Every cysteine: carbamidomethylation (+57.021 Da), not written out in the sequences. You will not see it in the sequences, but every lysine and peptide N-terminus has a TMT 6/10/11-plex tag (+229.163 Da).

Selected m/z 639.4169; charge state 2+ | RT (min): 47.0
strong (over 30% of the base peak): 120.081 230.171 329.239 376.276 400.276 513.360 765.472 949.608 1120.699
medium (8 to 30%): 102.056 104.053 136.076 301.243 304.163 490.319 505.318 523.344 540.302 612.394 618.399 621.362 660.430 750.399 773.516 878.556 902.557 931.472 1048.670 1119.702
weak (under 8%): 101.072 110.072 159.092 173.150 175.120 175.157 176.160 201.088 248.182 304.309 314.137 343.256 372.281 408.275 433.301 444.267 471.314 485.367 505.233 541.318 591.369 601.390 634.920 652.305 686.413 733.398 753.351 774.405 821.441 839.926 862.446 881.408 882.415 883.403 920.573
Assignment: VAIFIEK [firm]
Mass error: +2.5 ppm
Intensity explained: 60%
Bond coverage: 6 of 6
Observed mass: 1276.819 Da
Order not shown by the fragments: none
Assigned peaks:
whole tag 230.17
y1 376.28
b2 400.28
b1 329.24
immonium F 120.08
y4 765.47
b3 513.36
y3 618.40
a1 301.24
y2 505.32
b4 660.43
y5 878.56
b5 773.52
b6 902.56
immonium E 102.06
a3 485.37
a2 372.28

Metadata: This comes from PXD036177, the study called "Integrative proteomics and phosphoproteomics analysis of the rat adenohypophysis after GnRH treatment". Species: Rattus norvegicus. The sample: material: adenohypophysis; multiplexed conditions: negative control and GnRH (gonadorelin) treated. The sample was digested using trypsin. Which instrument and fragmentation? Q Exactive HF and HCD.